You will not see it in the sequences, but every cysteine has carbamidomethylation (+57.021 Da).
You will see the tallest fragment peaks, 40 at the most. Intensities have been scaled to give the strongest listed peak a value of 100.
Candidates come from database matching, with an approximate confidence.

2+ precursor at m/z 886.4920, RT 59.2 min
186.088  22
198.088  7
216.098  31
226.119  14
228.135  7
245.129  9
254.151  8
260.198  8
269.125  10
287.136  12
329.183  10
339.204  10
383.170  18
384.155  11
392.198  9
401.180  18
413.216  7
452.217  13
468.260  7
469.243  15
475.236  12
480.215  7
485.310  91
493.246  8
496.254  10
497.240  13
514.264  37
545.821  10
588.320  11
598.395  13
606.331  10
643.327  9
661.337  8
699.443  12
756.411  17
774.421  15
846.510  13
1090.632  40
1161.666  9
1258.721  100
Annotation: 260.198 y2, 485.310 y4, 598.395 y5, 699.443 y6, 846.510 y7, 1090.632 y9, 545.821 y9++, 1161.666 y10, 1258.721 y11, 186.088 b2, 287.136 b3, 401.180 b4, 514.264 b5, 269.125 b3-H2O, 383.170 b4-H2O, 384.155 b4-NH3, 496.254 b5-H2O, 497.240 b5-NH3, 198.088 internal NT-H2O, 216.098 internal NT, 226.119 internal PQ, 228.135 internal NL, 245.129 internal PF, 329.183 internal TNL, 339.204 internal LPQ, 392.198 internal PFF, 413.216 internal PAPF, 493.246 internal PFFT, 606.331 internal PFFTL, 661.337 internal PAPFFT
Proposed sequence: ANTNLPAPFFTLPQLK, very strong
PTMs: none
Chemical formula: C84H130N20O22
Theoretical neutral mass: 1770.9669 Da
Precursor error: +1.5 ppm
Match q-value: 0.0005

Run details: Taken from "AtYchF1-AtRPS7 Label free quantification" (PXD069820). Sample: Arabidopsis thaliana. Recorded for this sample: material: whole seedlings; time: 11 days old. Digestion enzyme: trypsin. Instrument and fragmentation method: Orbitrap Fusion Lumos, HCD.